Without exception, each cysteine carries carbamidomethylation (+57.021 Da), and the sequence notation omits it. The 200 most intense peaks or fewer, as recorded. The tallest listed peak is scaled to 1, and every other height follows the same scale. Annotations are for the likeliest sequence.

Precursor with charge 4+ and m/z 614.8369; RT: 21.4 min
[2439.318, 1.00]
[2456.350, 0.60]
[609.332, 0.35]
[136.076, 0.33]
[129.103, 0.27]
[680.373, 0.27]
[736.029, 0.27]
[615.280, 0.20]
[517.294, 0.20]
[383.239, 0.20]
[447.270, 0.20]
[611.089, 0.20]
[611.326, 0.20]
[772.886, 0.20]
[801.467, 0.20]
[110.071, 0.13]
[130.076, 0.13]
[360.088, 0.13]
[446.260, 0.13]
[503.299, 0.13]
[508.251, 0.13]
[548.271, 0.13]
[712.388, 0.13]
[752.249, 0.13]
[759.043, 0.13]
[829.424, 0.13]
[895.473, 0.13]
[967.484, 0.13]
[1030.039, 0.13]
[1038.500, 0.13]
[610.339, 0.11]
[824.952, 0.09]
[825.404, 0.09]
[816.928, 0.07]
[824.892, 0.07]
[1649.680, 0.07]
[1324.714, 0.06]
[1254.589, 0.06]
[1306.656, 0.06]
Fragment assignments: y5 at 609.33, immonium Y at 136.08, y6 at 680.37, b10++ at 517.29, immonium H at 110.07, y2-NH3++ at 130.08, b7 at 712.39, y19++ at 1030.04, y5 13C at 610.34, b16++ at 824.95, y12-H2O at 1306.66
Possible sequences:
1. QGVLKGEIAHVISSNDKAYGLTR (0.90)
Mods: none; Order not fixed by the main ion series: Q1-L4, K5-E7, I8-H10, V11-D16, Y19-R23

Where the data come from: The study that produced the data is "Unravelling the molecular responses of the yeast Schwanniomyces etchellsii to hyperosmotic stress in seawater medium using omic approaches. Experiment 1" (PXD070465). Proteins were subjected to digestion with trypsin. Acquisition instrument: TripleTOF 6600+.